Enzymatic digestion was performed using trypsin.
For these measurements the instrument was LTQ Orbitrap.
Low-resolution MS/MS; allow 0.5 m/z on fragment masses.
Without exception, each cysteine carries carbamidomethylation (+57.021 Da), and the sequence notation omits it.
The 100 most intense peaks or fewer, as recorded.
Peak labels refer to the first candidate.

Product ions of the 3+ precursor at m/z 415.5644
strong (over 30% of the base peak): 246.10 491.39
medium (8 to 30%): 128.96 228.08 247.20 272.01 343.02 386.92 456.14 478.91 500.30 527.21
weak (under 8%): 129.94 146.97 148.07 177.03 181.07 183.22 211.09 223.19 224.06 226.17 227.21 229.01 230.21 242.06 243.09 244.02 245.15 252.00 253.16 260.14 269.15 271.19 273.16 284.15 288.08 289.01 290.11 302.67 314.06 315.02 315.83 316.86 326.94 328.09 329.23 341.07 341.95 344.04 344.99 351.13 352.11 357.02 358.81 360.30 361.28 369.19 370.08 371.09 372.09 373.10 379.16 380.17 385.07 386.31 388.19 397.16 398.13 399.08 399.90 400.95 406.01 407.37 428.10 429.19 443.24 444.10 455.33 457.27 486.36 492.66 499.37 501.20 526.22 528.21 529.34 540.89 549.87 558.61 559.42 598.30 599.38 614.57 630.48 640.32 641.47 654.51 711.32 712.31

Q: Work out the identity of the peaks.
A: 146.97 y1; 246.10 y2; 351.13 y6^2; 386.92 y7^2; 478.91 y9^2; 289.01 b2; 128.96 y1-18; 228.08 y2-18; 272.01 b2-17; 456.14 b4-17; 527.21 b5-17; 598.30 b6-17; 491.39 b9-18^2; 500.30 b9^2 or y4-17; 457.27 b4-17 13C; 528.21 b5-17 13C; 599.38 b6-17 13C

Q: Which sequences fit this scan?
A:
1. QCALAALRDVK | high, 98%

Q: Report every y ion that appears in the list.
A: y1, y2, y6, y7 and y9.

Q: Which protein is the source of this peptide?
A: 6-phosphofructo-2-kinase/fructose-2, 6-biphosphatase 3 splice variant 2 (Pfkfb3, A7UAK5), residues 101 to 111.